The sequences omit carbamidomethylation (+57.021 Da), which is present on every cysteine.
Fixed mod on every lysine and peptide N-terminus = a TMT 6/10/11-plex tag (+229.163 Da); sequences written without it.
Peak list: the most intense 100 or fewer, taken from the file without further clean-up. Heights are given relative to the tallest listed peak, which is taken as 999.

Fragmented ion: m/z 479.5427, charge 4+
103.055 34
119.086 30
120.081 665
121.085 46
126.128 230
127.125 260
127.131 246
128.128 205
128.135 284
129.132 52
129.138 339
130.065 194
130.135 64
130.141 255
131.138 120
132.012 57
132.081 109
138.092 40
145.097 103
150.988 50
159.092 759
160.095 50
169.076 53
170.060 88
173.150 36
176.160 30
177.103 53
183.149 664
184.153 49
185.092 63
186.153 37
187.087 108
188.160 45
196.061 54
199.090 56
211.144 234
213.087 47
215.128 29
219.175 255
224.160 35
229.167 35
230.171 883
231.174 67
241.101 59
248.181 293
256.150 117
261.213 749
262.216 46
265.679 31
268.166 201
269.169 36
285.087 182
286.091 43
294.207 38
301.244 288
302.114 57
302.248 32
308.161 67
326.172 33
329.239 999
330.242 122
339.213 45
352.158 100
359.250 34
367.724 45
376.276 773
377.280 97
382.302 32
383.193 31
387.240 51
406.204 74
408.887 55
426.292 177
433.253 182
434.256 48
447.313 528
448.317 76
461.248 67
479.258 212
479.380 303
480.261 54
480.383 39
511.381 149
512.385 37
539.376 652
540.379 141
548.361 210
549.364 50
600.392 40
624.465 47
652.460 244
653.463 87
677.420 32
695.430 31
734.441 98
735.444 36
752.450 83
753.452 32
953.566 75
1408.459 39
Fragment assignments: 329.24 (b1); 230.17 (cleaved tag); 376.28 (y1); 159.09 (imm(W)); 120.08 (imm(F)); 183.15 (internal PL-CO); 539.38 (b3); 447.31 (y2); 129.14 (reporter); 301.24 (a1); 128.14 (reporter); 127.13 (reporter); 130.14 (reporter); 127.13 (reporter); 652.46 (b4); 211.14 (internal PL); 126.13 (reporter); 548.36 (y3); 128.13 (reporter); 268.17 (internal PLG); 426.29 (b2); 511.38 (a3); 540.38 (b3 M+1); 330.24 (b1 M+1); 131.14 (reporter); 734.44 (y5-H2O); 377.28 (y1 M+1); 653.46 (b4 M+1); 752.45 (y5); 448.32 (y2 M+1); 953.57 (b6); 231.17 (cleaved tag M+1); 130.14 (reporter); 185.09 (internal DP-CO); 302.11 (internal WD); 129.13 (reporter); 549.36 (y3 M+1); 160.10 (imm(W) M+1); 184.15 (internal PL-CO M+1); 213.09 (internal DP); 624.47 (a4); 121.09 (imm(F) M+1); 339.21 (y4-H2O++); 367.72 (y5-H2O++); 512.39 (a3 M+1); 269.17 (internal PLG M+1); 735.44 (y5-H2O M+1); 224.16 (y2++); 359.25 (y1-NH3); 326.17 (internal DPL); 677.42 (y4-H2O); 302.25 (a1 M+1); 753.45 (y5 M+1); 695.43 (y4); 265.68 (y3-H2O++); 383.19 (internal DPLG)
Matches: {"VPLLWDPLGFTAK": "confident, 99%"}
PTMs: only the fixed ones
Chemical formula: C88[13C]8H149N17[15N]2O21
Monoisotopic mass: 1914.1385 Da
Mass error: +1.7 ppm
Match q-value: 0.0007
Protein match: Light harvesting protein (Lhcf10_2, R1DCN2)
Precursor neutral mass: 1914.142 Da
Order taken from the database: W5-D6, P7-L8

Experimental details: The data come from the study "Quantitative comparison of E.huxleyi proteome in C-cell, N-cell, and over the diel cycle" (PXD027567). Organism of origin: Emiliania huxleyi. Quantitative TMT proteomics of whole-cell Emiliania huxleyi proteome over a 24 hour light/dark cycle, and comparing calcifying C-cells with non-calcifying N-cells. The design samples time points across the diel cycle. Proteins were subjected to digestion with trypsin. Spectra were acquired by HCD fragmentation; the instrument was Q Exactive HF.